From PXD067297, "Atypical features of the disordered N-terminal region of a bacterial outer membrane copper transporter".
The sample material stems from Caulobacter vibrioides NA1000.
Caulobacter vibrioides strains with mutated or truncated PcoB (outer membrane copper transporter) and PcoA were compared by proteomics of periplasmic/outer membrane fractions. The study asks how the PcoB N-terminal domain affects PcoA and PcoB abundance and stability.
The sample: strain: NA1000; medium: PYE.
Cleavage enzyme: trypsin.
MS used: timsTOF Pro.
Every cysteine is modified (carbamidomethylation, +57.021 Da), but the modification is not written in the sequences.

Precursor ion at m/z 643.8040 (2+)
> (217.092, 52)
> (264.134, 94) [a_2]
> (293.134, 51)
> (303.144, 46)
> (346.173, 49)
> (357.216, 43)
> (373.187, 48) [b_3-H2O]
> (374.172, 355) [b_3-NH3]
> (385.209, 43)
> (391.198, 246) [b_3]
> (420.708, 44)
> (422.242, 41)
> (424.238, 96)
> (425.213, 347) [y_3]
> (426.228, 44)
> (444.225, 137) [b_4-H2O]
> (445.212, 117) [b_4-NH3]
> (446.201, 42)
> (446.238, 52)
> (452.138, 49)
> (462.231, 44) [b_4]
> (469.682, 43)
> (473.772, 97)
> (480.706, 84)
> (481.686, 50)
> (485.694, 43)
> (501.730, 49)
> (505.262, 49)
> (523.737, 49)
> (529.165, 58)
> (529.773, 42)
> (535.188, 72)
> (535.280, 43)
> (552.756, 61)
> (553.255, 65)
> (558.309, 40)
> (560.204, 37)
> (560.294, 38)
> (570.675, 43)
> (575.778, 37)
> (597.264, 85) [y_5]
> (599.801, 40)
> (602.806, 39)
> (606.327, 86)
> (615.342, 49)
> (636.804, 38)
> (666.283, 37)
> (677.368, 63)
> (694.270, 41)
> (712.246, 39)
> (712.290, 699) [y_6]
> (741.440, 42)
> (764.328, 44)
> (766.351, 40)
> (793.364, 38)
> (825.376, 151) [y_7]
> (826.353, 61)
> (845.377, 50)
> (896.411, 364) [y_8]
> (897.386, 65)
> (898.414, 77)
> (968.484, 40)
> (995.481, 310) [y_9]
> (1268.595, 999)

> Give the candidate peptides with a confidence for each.
QYVAIN[+0.9840]GDYRS
Chance of being right: 0.99

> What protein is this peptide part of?
Arginine biosynthesis bifunctional protein ArgJ (argJ, Q9A3Y4), residues 393 to 403.